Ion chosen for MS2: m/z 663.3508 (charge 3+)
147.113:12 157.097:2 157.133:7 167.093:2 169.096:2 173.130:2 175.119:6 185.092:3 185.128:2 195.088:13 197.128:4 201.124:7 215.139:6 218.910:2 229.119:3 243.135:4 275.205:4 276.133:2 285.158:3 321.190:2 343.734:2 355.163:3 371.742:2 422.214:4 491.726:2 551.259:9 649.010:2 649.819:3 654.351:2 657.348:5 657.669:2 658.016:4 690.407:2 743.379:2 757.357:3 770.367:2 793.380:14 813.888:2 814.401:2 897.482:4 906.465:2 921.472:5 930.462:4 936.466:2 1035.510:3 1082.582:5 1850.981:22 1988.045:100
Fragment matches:
- precursor, 1988.045
- y16, 1850.981
- b7, 793.380
- b2, 195.088
- y1, 147.113
- b5, 551.259
- precursor-18(3+), 657.348
- y9, 1082.582
- b16(2+), 921.472
- y15(2+), 897.482
- y2, 275.205
- b4, 422.214
- b11(2+), 649.819
- b13(2+), 757.357
- internal GVQ, 285.158
- y6, 690.407
- b8, 906.465
- y11-17(2+), 654.351
- precursor-17(3+), 657.669
- b5(2+), 276.133
- a2, 167.093
Best hit: HGVQELEIELQSQLSKK + a sodium ion in place of a proton (+21.982 Da) (site open)
Probability correct: 90%
Protein match: Keratin, type I cytoskeletal 9 (KRT9, P35527)
Protein's organism: Homo sapiens
Measured neutral mass: 1987.031 Da

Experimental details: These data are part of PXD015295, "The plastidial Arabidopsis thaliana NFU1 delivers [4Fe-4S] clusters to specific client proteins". Sample from Arabidopsis thaliana. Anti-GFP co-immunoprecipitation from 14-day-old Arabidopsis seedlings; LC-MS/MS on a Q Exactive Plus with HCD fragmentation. Recorded for this sample: material: seedlings; time: 14 days; extract: anti-GFP co-immunoprecipitate. Digested with trypsin. The software merged each recognised isotope cluster into one peak at charge 1.